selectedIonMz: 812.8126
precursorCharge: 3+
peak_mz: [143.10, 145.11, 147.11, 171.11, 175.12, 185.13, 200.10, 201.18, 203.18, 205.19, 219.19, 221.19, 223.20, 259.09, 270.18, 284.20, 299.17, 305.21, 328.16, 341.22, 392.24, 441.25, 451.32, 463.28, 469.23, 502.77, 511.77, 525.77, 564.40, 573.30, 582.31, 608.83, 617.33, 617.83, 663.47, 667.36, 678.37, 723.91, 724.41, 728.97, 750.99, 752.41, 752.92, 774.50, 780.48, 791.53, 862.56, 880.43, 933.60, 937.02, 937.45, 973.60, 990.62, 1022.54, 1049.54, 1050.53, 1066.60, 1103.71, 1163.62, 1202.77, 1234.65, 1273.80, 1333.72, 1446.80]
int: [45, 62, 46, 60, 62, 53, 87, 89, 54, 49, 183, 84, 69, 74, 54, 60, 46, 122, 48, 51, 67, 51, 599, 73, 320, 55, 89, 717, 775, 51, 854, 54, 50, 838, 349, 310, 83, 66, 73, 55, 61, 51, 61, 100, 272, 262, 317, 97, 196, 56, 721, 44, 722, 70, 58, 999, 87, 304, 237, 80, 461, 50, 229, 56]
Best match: (+304.21)-SATNSDGLLAVLGAAQVLK(+304.21)
ID confidence: confident, 99%
Lower-ranked matches: none in contention
Calculated monoisotopic mass: 2435.4209 Da; Explained intensity: 60%; Backbone bonds with an ion: 16 of 18; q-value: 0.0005; Source protein: Uncharacterized protein (PHATR_44098, B5Y5C0); Position in protein: 659-677; Organism: Phaeodactylum tricornutum; Neutral mass: 2435.416 Da
Annotated peaks: int. GL 171.11, int. LA 185.13, int. AQ 200.10, int. VLG 270.18, int. GLL 284.20, int. AQV 299.17, cleaved tag 305.21, int. GAAQ 328.16, int. QVL 341.22, b1 392.24, y1 451.32, b2 463.28, y2 564.40, y3 663.47, b4 678.37, y4-NH3 774.50, y4 791.53, y5 862.56, b6 880.43, y6 933.60, b7 937.45, y7-NH3 973.60, y7 990.62, a8 1022.54, b8 1050.53, y8 1103.71, b9 1163.62, y9 1202.77, b10 1234.65, y10 1273.80, b11 1333.72, b12 1446.80

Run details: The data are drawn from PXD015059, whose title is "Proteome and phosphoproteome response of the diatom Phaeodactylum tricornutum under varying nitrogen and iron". Sample origin: Phaeodactylum tricornutum. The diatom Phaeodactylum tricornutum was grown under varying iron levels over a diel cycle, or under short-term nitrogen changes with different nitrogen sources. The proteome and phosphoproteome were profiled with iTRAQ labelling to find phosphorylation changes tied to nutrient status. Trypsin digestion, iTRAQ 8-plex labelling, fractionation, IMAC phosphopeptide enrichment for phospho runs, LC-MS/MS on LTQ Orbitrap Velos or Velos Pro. Conditions of this sample: material: cells. Digestion enzyme: trypsin. The data come from LTQ Orbitrap Velos.